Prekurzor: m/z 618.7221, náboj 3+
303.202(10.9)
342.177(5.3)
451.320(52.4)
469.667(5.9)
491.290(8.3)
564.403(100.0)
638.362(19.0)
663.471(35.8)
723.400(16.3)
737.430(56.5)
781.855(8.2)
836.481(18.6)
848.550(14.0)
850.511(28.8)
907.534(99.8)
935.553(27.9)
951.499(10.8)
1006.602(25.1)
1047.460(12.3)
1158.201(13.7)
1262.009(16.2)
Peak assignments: 342.177 int. GVGQ; 451.320 y1; 491.290 b1; 564.403 y2; 638.362 b2; 663.471 y3; 737.430 b3; 848.550 y5; 850.511 b4; 907.534 b5; 1006.602 b6
Candidate: (tmtpro)-WFVLGVGQVIK(tmtpro) (confidence 99%)
Mods: a TMTpro tag on the N-terminus and a TMTpro tag on K11 | Calculated monoisotopic mass: 1853.1424 Da | Cleavages seen: 9 of 10 | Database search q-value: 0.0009 | Protein: Peptidyl-prolyl cis-trans isomerase FKBP7 (FKBP7, Q9Y680) | Organism: Homo sapiens | Measured neutral mass: 1853.144 Da | Order not shown by the fragments: G7-Q8

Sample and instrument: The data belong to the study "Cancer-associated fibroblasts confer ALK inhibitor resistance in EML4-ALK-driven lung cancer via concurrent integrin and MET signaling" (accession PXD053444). Material from Homo sapiens was analysed. Recorded for this sample: run type: fraction series; extract: whole proteome (no phospho-enrichment); tmt channels: vehicle (DMSO) or ALK inhibitor (AL1), monoculture or coculture with fibroblasts, 4 replicates each; fraction: 16. Protease: trypsin. Spectra from Q Exactive.